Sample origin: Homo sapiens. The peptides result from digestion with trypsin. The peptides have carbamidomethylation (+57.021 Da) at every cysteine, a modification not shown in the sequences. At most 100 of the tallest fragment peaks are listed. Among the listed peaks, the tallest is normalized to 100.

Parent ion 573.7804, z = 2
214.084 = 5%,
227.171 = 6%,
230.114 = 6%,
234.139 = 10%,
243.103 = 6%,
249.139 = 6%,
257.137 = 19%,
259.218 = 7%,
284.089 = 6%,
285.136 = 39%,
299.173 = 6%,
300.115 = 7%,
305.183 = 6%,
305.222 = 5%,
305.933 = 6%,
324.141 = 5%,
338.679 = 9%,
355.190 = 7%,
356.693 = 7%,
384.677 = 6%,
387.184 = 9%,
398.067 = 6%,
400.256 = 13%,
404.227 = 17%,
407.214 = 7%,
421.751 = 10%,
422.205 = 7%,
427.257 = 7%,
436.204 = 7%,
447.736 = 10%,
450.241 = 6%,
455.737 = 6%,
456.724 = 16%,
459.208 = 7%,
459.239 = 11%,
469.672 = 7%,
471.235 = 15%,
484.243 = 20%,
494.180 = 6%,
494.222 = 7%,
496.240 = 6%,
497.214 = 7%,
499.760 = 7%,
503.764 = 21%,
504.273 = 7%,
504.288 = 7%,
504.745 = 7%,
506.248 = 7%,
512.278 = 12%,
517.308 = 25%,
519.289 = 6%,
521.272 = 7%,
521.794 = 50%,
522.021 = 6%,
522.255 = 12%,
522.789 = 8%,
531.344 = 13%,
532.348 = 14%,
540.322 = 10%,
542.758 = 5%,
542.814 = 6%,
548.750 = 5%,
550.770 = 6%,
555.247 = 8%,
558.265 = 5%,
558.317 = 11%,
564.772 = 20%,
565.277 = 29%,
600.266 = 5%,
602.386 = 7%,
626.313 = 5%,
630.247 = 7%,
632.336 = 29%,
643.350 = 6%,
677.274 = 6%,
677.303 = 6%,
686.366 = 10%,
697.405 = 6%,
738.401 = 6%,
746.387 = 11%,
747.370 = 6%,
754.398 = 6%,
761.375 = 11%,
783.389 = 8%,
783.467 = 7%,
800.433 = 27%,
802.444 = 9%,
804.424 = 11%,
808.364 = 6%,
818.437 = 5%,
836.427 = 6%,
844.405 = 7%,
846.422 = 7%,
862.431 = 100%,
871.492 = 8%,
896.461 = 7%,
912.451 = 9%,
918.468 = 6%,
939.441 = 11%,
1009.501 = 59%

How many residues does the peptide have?
Residue count: 9.

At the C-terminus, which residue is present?
It is arginine (R).

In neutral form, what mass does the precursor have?
1145.546 Da; that is (m/z − 1.00728) times 2.

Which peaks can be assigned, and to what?
y3+ at 404.227, y4+ at 517.308, y5+ at 632.336, y6+ at 761.375, y7+ at 862.431, y8+ at 1009.501, b2+ at 285.136, b5+ at 630.247, b7++ at 436.204, y7-H2O+ at 844.405, y8-H2O++ at 496.240, b4-H2O+ at 497.214, a2+ at 257.137, precursor-H2O++ at 564.772, precursor-NH3++ at 565.277, internal TEDI at 459.208

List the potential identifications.
HFTEDIQTR
Est. probability: 99%

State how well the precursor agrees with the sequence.
Referenced to the computed m/z of 573.7805, the error is -0.3 ppm.